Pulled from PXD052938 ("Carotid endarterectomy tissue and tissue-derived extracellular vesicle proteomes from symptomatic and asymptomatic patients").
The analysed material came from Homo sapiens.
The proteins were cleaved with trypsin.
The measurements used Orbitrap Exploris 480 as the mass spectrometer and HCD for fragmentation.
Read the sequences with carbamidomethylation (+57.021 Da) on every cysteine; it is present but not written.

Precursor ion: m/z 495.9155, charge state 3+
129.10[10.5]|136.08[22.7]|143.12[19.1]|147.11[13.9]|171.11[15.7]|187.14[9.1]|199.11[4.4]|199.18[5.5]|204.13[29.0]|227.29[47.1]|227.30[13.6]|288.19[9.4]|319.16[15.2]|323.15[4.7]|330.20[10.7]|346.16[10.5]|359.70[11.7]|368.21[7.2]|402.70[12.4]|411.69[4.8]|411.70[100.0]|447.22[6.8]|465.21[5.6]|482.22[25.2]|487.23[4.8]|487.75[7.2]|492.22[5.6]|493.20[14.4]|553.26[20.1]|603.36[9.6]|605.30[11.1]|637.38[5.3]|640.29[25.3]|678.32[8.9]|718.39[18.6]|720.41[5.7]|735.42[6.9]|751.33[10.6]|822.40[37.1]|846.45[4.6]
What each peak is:
y1	147.11
y2	204.13
y3	319.16
y4	482.22
y5	553.26
y6	640.29
b5	603.36
b6	718.39
b6^2+	359.70
b7	846.45
y1-H2O	129.10
y7-NH3	751.33
y12-NH3^2+	678.32
a2	199.18
RGYD internal	492.22
immonium Y	136.08
Proposed peptide: LLRGYDQSAYDGK (confidence 99%)
Modified residues: none | Chemical formula: C65H100N18O22 | Monoisotopic mass: 1484.7260 Da | Precursor error: -0.9 ppm | Intensity explained: 39% | From protein: HLA class I histocompatibility antigen, C alpha chain (HLA-C, P10321) | Protein's organism: Homo sapiens | Precursor neutral mass: 1484.725 Da | Residues whose order the peaks leave open: L1-Y5